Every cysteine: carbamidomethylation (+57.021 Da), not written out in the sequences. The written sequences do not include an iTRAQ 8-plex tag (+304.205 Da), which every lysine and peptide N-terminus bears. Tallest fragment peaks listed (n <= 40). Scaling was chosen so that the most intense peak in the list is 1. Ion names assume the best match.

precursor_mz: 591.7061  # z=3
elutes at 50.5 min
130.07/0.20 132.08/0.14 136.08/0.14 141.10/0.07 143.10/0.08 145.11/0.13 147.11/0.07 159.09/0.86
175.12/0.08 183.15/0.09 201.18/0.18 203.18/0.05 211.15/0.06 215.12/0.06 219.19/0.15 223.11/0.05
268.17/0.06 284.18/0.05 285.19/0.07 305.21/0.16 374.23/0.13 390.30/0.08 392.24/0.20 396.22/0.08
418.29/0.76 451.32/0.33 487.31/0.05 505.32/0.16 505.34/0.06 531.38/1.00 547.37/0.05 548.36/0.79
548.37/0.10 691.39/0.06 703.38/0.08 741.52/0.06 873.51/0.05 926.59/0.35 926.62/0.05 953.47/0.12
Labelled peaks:
- 159.09: Imm-W
- 305.21: intact tag
- 390.30: a1
- 396.22: internal PLGQ
- 418.29: b1
- 451.32: y1
- 531.38: b2
- 548.37: y2
- 926.59: b6
Sequence: IIPLGQWLPK, 99%
Backbone bonds with an ion: 5 of 9; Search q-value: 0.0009; Protein match: Uncharacterized protein (Ahy_B03g064011, A0A444ZYG1); Position in protein: 61-70; Protein's organism: Arachis hypogaea; Neutral mass: 1772.096 Da; Order not fixed by the main ion series: P3-Q6, W7-L8

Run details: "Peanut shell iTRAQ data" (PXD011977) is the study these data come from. Derived from Arachis hypogaea. The sample: run type: fraction series; material: shell; extract: high-pH reversed-phase peptide fraction; itraq channels: mixed treatment conditions. Protease for the digest: trypsin. Source instrument: TripleTOF 5600.